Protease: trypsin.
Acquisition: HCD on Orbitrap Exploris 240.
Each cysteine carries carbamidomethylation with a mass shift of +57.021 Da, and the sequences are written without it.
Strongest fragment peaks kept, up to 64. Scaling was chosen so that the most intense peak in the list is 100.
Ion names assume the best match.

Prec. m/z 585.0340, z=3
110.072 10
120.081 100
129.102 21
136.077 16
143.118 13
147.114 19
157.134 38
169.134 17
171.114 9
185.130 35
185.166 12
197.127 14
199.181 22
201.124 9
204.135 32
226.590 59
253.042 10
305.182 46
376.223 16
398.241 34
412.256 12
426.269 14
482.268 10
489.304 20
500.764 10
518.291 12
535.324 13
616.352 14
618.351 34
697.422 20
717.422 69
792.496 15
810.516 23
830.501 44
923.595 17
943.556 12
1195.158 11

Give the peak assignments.
147.114 = y1, 204.135 = y2, 305.182 = y3, 376.223 = y4, 489.304 = y5, 618.351 = y6, 717.422 = y7, 830.501 = y8, 185.130 = b2, 412.256 = b5, 697.422 = b8, 810.516 = b9, 923.595 = b10, 129.102 = y1-H2O, 792.496 = b9-H2O, 157.134 = a2, 143.118 = GL-CO internal, 171.114 = GL internal

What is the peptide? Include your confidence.
1. IAGLGLTALLLVELATGK - 99%

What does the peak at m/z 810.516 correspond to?
The annotation at m/z 810.516 is b9, which stands for the first 9 residues (IAGLGLTAL), charge 1+.

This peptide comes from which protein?
(thale cress) hypothetical protein (At3g12345, A0A384KES6), residues 130 to 147.